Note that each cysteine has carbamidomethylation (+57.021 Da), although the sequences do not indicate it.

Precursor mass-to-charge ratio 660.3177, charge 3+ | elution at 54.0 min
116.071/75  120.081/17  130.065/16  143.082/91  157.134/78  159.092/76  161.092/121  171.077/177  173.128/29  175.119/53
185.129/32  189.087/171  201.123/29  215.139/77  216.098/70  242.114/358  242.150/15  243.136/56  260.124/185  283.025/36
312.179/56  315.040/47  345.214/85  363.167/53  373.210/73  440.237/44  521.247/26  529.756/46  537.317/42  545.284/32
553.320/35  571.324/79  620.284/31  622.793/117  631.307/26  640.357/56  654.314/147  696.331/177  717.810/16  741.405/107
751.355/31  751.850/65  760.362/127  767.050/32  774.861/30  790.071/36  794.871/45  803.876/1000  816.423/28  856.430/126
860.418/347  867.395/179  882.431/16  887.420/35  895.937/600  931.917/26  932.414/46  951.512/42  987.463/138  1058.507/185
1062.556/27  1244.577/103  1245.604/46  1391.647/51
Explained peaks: 175.119 -> y1+ +R; 312.179 -> y2+ +H; 440.237 -> y3+ +Q; 553.320 -> y4+ +L; 640.357 -> y5+ +S; 741.405 -> y6+ +T; 856.430 -> y7+ +D; 987.463 -> y8+ +M; 1058.507 -> y9+ +A; 529.756 -> y9++; 1244.577 -> y10+ +W; 622.793 -> y10++; 1391.647 -> y11+ +F; 696.331 -> y11++; 760.362 -> y12++ +Q; 803.876 -> y13++ +S; 860.418 -> y14++ +I; 895.937 -> y15++ +A; 631.307 -> y16+++ +T; 189.087 -> b2+ +ST; 260.124 -> b3+ +A; 373.210 -> b4+ +I; 521.247 -> y9-NH3++; 751.355 -> y12-H2O++; 751.850 -> y12-NH3++; 794.871 -> y13-H2O++; 887.420 -> y15-NH3++; 171.077 -> b2-H2O+; 242.114 -> b3-H2O+; 161.092 -> a2+; 345.214 -> a4+; 654.314 -> precursor-H2O+++; 157.134 -> int AI-CO; 173.128 -> int IS-CO; 185.129 -> int AI; 201.123 -> int IS; 216.098 -> int SQ; 242.150 -> int LQ; 363.167 -> int SQF; 120.081 -> F immonium; 159.092 -> W immonium
Proposed sequence: STAISQFWAMDTSLQHR [0.99]
Modifications: none
Molecular formula: C86H131N25O27S
Calculated mass: 1977.9367 Da
Bond coverage: 16 of 16
Species: Homo sapiens

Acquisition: This one is from Homo sapiens. The experiment used HCD for fragmentation.